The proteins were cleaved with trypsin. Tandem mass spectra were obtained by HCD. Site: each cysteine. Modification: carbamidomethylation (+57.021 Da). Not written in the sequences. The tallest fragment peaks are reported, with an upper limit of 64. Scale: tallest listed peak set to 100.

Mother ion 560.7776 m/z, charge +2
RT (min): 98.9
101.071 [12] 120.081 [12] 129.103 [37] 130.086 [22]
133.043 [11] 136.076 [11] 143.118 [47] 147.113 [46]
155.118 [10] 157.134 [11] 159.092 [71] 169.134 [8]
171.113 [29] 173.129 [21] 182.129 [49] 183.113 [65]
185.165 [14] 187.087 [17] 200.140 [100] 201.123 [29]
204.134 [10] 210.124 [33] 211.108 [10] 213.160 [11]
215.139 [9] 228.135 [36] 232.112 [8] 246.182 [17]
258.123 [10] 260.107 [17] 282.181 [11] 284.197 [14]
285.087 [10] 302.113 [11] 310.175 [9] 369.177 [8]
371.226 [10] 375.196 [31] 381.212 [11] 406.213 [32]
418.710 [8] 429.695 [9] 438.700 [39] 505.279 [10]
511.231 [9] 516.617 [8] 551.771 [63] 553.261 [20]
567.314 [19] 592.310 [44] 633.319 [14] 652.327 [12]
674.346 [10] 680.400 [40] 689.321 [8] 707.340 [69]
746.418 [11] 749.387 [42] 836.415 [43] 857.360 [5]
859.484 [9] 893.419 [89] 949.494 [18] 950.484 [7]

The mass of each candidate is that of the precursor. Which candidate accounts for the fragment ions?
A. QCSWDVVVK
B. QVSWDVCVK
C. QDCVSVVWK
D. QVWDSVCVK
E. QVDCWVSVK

The answer is D. Matched b and y ions per candidate: 2 for A, 6 for B, 1 for C, 8 for D and 4 for E.

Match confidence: very strong, 99%
Fragment matches:
101.071 → a1
129.103 → y1-H2O
130.086 → y1-NH3
133.043 → imm(C(cam))
147.113 → y1
159.092 → imm(W)
200.140 → a2
210.124 → b2-H2O
211.108 → b2-NH3
228.135 → b2
232.112 → int VC-CO
246.182 → y2
260.107 → int VC
302.113 → int WD
406.213 → y3
438.700 → y7-NH3(2+)
505.279 → y4
511.231 → b4-H2O
551.771 → parent-H2O(2+)
592.310 → y5
707.340 → y6
857.360 → b7-H2O
893.419 → y7